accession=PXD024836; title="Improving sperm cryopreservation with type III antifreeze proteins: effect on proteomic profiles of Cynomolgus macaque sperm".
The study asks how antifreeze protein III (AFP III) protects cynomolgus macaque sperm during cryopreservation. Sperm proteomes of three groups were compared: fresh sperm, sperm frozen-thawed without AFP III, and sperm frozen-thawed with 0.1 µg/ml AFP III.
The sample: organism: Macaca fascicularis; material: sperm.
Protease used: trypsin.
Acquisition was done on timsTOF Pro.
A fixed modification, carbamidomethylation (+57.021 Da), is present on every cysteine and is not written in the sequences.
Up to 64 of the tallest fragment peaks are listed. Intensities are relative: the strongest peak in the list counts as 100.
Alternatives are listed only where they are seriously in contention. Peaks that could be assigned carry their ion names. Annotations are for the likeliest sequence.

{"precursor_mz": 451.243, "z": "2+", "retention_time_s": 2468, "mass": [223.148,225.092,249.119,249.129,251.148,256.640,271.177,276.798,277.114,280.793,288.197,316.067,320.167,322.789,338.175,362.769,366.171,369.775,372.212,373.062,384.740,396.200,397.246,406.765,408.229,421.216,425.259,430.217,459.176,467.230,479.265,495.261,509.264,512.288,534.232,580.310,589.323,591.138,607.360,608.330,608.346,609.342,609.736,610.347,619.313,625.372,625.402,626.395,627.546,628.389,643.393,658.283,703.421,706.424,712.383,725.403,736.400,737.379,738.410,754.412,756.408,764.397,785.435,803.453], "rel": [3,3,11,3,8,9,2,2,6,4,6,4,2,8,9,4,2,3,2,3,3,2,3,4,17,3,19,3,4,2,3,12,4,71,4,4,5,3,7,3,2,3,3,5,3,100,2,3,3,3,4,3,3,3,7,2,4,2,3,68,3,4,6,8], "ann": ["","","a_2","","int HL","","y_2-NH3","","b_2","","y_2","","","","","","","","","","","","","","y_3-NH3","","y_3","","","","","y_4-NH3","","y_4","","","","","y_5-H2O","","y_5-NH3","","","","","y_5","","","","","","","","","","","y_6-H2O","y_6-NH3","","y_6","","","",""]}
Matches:
  FEISHLR (prob. 0.99)
Molecular formula: C41H64N12O11 | Neutral mass: 900.471 Da | Cleavage: one end was not made by the enzyme | Order taken from the database: L6-R7